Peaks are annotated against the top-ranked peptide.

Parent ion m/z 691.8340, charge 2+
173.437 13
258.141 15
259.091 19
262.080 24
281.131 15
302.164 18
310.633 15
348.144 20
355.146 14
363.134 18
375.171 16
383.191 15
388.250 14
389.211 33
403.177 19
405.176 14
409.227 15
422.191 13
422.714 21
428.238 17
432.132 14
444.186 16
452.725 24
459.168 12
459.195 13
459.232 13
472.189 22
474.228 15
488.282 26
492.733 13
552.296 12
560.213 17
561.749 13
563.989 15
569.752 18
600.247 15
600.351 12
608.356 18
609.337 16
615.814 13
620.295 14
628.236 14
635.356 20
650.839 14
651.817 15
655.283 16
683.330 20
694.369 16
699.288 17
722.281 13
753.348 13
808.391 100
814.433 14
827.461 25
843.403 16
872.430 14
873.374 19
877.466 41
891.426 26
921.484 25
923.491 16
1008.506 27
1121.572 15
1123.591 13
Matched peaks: 389.211 [y3 +NQK] | 488.282 [y4 +V] | 635.356 [y5 +F] | 877.466 [y7 +NQ] | 1008.506 [y8 +M] | 1121.572 [y9 +L] | 262.080 [b2 +TC[Carbamidomethyl]] | 375.171 [b3 +L] | 258.141 [y2-NH3] | 683.330 [parent-NH3++]
Proposed peptides:
1) TC[Carbamidomethyl]LMNQFVNQK (confidence 99%)
Modified residues: carbamidomethylation on C2; Chemical formula: C58H95N17O18S2; Error: +3.8 ppm; Backbone bonds with an ion: 6 of 10; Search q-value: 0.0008; Order not fixed by the main ion series: T1-C2, N5-Q6, N9-K11

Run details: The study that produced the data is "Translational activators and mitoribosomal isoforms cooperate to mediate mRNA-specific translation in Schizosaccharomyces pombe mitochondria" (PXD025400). The sample was obtained from Schizosaccharomyces pombe 927. The peptides result from digestion with trypsin. Run on timsTOF Pro.